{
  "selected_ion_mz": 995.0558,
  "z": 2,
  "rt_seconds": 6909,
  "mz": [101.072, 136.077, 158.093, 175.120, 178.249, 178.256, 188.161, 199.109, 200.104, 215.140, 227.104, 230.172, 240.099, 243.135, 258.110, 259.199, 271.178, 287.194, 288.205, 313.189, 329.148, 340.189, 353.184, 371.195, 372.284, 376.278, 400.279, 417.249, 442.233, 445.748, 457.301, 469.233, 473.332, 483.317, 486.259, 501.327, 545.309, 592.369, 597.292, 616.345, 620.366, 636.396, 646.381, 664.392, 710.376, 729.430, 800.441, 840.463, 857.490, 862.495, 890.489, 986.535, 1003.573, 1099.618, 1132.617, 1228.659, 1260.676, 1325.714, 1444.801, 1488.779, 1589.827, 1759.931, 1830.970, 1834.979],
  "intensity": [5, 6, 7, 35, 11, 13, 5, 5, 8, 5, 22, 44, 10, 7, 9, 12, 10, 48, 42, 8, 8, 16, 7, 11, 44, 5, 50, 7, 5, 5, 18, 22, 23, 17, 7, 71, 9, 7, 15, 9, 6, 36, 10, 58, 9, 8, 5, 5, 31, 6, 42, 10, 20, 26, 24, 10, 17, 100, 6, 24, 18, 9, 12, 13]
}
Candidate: [TMT6plex]-GLTYPELEQLAQEIR [near certain]
Mods: a TMT 6/10/11-plex tag on the N-terminus
Molecular formula: C86[13C]4H146N21[15N]O28
Explained intensity: 90%
Backbone bonds with an ion: 14 of 14
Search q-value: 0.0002
Protein: 1-deoxy-D-xylulose-5-phosphate synthase (dxs, B8FQ45)
Observed mass: 1988.097 Da
Fragment matches:
101.072,Imm-Q
136.077,Imm-Y
158.093,y1-NH3
175.120,y1
199.109,int. PE-CO
200.104,int. AQ
215.140,int. LT
227.104,int. PE
230.172,whole tag
240.099,int. EQ-H2O
243.135,int. EL
258.110,int. EQ
259.199,a1
271.178,y2-NH3
287.194,b1
288.205,y2
313.189,int. QLA
329.148,int. AQE
340.189,int. PEL
353.184,int. LEQ-H2O
371.195,int. LEQ
372.284,a2
400.279,b2
417.249,y3
442.233,int. EQLA
469.233,int. PELE
473.332,a3
483.317,b3-H2O
501.327,b3
545.309,y4
597.292,int. PELEQ
616.345,y5
636.396,a4
646.381,b4-H2O
664.392,b4
710.376,int. PELEQL
729.430,y6
840.463,y7-NH3
857.490,y7
862.495,a6
890.489,b6
986.535,y8
1003.573,b7
1099.618,y9
1132.617,b8
1228.659,y10
1260.676,b9
1325.714,y11
1444.801,b11
1488.779,y12
1589.827,y13

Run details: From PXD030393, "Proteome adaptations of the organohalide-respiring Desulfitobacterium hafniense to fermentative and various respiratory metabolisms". Organism of origin: Desulfitobacterium hafniense DCB-2. Experimental condition: strain: DCB-2; material: cells; extract: OFF-Gel peptide fraction; fraction: 01. The proteins were cleaved with trypsin. These are HCD spectra acquired on Orbitrap Fusion Lumos.